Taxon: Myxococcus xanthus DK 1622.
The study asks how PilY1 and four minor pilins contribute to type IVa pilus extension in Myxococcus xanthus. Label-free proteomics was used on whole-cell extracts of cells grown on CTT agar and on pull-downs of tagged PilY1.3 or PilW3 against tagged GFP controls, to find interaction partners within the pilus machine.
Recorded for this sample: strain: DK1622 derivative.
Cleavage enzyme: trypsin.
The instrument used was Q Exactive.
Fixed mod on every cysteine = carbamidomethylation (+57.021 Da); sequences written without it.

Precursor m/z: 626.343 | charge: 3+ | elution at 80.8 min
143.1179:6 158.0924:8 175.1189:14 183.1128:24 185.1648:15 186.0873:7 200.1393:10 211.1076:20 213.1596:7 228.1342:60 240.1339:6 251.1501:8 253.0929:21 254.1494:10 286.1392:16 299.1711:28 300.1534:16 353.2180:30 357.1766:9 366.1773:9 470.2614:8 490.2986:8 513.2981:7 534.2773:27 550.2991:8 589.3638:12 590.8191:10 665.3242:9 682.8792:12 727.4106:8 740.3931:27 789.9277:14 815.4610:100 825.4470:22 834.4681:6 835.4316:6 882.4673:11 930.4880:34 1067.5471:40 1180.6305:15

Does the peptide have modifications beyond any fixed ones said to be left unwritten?
No, nothing to report.

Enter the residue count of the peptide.
A total of 17 residues.

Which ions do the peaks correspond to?
815.46 -> y7 | 228.13 -> b2 | 1067.55 -> y9 | 930.49 -> y8 | 299.17 -> b3 | 534.28 -> y9 2+ | 740.39 -> y13 2+ | 825.45 -> y15 2+ | 253.09 -> int HD | 211.11 -> b2-NH3 | 300.15 -> int DAL | 286.14 -> int AVD | 1180.63 -> y10 | 789.93 -> y14 2+ | 175.12 -> y1 | 589.36 -> y5 | 682.88 -> y12 2+ | 882.47 -> y16 2+ | 590.82 -> y10 2+ | 200.14 -> a2 | 357.18 -> int AVDA | 366.18 -> int LHD | 490.30 -> y4 | 158.09 -> y1-NH3 | 251.15 -> int LH | 186.09 -> int NA

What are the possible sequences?
LNAVDALLHDPEVTTLR (almost certain)